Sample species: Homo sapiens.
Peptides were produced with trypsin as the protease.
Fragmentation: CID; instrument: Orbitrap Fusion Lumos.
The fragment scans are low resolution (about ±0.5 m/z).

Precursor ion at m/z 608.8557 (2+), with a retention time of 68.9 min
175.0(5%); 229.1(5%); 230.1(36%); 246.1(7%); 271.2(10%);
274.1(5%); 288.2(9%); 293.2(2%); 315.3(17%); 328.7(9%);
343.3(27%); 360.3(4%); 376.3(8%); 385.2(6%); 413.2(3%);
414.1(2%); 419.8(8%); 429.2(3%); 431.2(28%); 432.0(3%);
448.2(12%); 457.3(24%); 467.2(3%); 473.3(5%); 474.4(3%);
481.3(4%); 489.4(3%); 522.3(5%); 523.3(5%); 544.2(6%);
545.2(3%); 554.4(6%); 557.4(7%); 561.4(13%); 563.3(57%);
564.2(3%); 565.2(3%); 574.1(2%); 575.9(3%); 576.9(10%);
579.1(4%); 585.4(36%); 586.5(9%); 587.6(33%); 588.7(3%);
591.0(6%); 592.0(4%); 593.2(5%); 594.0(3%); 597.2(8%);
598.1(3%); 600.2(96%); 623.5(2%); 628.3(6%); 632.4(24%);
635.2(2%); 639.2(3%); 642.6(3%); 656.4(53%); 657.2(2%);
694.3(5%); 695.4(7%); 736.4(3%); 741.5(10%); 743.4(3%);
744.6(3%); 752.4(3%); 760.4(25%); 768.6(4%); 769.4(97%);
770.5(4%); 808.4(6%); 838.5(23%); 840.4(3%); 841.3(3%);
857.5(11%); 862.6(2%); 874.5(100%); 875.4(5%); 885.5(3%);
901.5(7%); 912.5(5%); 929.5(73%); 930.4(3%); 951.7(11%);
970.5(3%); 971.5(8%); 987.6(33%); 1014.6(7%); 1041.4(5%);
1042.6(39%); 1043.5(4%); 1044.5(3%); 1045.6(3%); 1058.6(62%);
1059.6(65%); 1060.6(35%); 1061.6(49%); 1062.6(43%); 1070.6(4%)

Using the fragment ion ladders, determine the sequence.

Precursor: m/z 608.8557; charge: 2+; neutral mass: 1215.697 Da.

y ions: C-terminus first, starting mass water plus a proton (19.018):
y1 175.0: +156.0 = R
y2 288.2: +113.2 = L/I
y3 448.2: +160.0 = C(+57.02)
y4 561.4: +113.2 = L/I
y5 632.4: +71.0 = A
y6 760.4: +128.0 = Q
y7 874.5: +114.1 = N
The last y ion falls 342.2 short of MH+, which corresponds to L/I with the terminal +229.16

Stepping through the b ions from the N-terminus, beginning from a proton (1.007):
b1 343.3: +342.3 = L/I with the terminal +229.16
b2 457.3: +114.0 = N
b3 585.4: +128.1 = Q
b4 656.4: +71.0 = A
b5 769.4: +113.0 = L/I
b6 929.5: +160.1 = C(+57.02)
b7 1042.6: +113.1 = L/I
From the final b ion to the whole peptide (MH+ minus water): 156.1 = R

The peptide assignment is [TMT6plex]-LNQALC[Carbamidomethyl]LR, for which the calculated mass is 1215.696 Da. Telling L from I takes more than these masses.

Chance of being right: 99%
Fragment ions:
  175.0 y1
  288.2 y2
  448.2 y3
  561.4 y4
  632.4 y5
  760.4 y6
  874.5 y7
  343.3 b1
  457.3 b2
  585.4 b3
  656.4 b4
  769.4 b5
  929.5 b6
  1042.6 b7
  271.2 y2-NH3
  431.2 y3-NH3
  743.4 y6-NH3
  857.5 y7-NH3
  752.4 b5-NH3
  912.5 b6-NH3
  315.3 a1
  557.4 a3
  741.5 a5
  901.5 a6
  1014.6 a7
  600.2 prec-H2O++
  586.5 b3 13C
  657.2 b4 13C
  770.5 b5 13C
  875.4 y7 13C
  930.4 b6 13C
  1043.5 b7 13C